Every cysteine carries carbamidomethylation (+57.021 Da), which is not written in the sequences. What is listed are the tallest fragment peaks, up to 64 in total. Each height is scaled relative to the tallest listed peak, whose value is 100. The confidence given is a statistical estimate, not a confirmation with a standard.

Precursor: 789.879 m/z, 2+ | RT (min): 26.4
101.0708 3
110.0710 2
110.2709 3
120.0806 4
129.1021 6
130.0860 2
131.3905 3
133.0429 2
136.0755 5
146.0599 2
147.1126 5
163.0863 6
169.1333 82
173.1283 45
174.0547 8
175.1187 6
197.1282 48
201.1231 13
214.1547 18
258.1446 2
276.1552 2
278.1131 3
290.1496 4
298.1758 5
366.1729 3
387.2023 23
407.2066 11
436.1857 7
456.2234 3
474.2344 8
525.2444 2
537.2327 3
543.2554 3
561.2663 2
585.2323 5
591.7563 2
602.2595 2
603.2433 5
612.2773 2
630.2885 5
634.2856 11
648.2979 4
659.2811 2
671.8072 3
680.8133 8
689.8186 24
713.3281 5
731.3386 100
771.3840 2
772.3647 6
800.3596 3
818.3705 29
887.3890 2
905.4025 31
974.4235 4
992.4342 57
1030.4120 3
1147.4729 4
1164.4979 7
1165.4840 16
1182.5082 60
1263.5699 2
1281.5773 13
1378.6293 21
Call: TVPVW(kyn)SSSPPTCEK
Chance of being right: 0.90
Next best: none found
PTMs: oxidation to kynurenine on W5
Formula: C68H107N17O24S
Backbone bonds with an ion: 12 of 13
Stretches of unproven order: T1-V2
Marked peaks:
mz,ion
129.1021,y1-H2O
130.0860,y1-NH3
133.0429,imm. C(cam)
147.1126,y1
169.1333,internal VP-CO
173.1283,a2
197.1282,internal VP
201.1231,b2
258.1446,y2-H2O
276.1552,y2
278.1131,internal W(kyn)S
290.1496,internal VW(kyn)
298.1758,b3
387.2023,internal PVW(kyn)
436.1857,y3
474.2344,internal PVW(kyn)S
537.2327,y4
561.2663,internal PVW(kyn)SS
585.2323,internal PPTCE
591.7563,y10 2+
634.2856,y5
648.2979,internal PVW(kyn)SSS
680.8133,y12-H2O 2+
689.8186,y12 2+
713.3281,y6-H2O
731.3386,y6
800.3596,y7-H2O
818.3705,y7
887.3890,y8-H2O
905.4025,y8
974.4235,y9-H2O
992.4342,y9
1164.4979,y10-H2O
1165.4840,y10-NH3
1182.5082,y10
1263.5699,y11-H2O
1281.5773,y11
1378.6293,y12

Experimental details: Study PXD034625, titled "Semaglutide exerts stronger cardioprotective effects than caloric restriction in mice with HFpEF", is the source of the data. Sample source (organism): Mus musculus. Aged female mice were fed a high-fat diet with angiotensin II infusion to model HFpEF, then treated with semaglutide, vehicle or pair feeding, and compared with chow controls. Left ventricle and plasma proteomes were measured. The sample: material: blood plasma. Cleavage enzyme: trypsin. Fragmentation: HCD.